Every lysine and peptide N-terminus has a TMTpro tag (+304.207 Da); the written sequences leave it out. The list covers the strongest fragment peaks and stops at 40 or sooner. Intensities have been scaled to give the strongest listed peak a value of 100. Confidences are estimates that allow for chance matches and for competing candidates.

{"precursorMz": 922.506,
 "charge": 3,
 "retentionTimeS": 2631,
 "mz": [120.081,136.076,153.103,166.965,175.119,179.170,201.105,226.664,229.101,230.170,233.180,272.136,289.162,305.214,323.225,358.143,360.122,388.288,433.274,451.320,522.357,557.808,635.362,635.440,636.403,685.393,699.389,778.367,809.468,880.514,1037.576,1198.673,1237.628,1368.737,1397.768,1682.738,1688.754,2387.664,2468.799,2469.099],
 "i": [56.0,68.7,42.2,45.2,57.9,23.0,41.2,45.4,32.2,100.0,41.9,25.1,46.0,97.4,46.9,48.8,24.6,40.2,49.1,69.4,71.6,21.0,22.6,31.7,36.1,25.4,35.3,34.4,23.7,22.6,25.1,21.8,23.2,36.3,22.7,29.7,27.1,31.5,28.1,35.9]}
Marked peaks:
y1 451.32
y2 522.36
y3 635.44
y7 1037.58
y10 1368.74
b1 433.27
b5 1198.67
b6++ 635.36
b7 1397.77
b7++ 699.39
Imm-F 120.08
tag ion 305.21
Putative peptide: QMSKDAQPSFSAEDIAK
Confidence: confident
Formula: C102[13C]21H200N24[15N]6O38S; Monoisotopic mass: 2764.4887 Da; Matched intensity: 34%; Bonds covered: 8 of 16; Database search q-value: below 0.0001; Protein: DNA replication licensing factor MCM3 (MCM3, P25205); Residues: 267-283; Species: Homo sapiens; Residues the ladder does not order: M2-D5, P8-F10, S11-D14

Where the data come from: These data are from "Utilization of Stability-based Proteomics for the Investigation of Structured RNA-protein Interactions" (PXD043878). The sample material stems from Homo sapiens. Sample details: strain: LNCaP; material: nuclear lysate. Proteins were proteolysed with trypsin. These are HCD spectra acquired on Orbitrap Exploris 480.